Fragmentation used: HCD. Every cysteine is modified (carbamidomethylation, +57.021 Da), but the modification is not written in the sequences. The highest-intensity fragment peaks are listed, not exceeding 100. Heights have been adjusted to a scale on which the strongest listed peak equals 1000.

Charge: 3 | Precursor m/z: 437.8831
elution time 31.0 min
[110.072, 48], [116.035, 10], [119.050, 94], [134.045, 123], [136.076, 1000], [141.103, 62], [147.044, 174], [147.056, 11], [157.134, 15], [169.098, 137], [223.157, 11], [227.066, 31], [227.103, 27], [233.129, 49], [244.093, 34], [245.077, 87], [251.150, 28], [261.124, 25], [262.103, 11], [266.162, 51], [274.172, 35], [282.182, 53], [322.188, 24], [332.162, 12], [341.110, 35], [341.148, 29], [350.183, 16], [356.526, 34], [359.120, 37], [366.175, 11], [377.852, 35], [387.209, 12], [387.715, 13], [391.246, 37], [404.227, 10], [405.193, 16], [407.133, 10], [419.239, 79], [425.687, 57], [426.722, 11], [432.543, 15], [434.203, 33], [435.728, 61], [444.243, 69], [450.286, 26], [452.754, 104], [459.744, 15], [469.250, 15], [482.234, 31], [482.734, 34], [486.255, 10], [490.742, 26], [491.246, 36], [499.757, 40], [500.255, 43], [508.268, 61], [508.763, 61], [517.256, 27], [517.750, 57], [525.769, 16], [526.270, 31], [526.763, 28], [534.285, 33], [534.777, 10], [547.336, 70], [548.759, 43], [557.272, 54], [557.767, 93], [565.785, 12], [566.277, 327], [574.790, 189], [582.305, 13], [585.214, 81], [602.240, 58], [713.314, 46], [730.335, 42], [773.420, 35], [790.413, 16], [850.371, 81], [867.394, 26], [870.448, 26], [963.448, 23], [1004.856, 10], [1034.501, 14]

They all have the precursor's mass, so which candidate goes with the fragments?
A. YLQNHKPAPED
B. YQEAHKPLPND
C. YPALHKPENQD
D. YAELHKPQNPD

C, which is YPALHKPENQD. How many b and y ions match? 2 for A, 2 for B, 14 for C and 2 for D.

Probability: 0.99
Annotation: {"110.072": "imm. H", "116.035": "y1-H2O", "134.045": "y1", "136.076": "imm. Y", "141.103": "internal PA-CO", "169.098": "internal PA", "223.157": "internal LH-CO", "227.103": "internal PE", "233.129": "a2", "244.093": "y2-H2O", "245.077": "y2-NH3", "251.150": "internal LH", "261.124": "b2", "262.103": "y2", "266.162": "internal HK", "282.182": "internal PAL", "322.188": "internal ALH", "332.162": "b3", "341.148": "internal PEN", "359.120": "y3-NH3", "404.227": "b7++", "419.239": "internal PALH", "425.687": "y7-NH3++", "434.203": "y7++", "450.286": "internal ALHK", "459.744": "b8-H2O++", "482.234": "y8-NH3++", "482.734": "y8-NH3++ isotope", "490.742": "y8++", "517.256": "b9-NH3++", "517.750": "y9-NH3++", "525.769": "b9++", "526.270": "y9++", "547.336": "internal PALHK", "565.785": "y10-H2O++", "566.277": "y10-NH3++", "574.790": "y10++", "582.305": "b5", "585.214": "y5-NH3", "602.240": "y5", "713.314": "y6-NH3", "730.335": "y6", "790.413": "b7-NH3", "850.371": "y7-NH3", "867.394": "y7", "963.448": "y8-NH3", "1034.501": "y9-NH3"}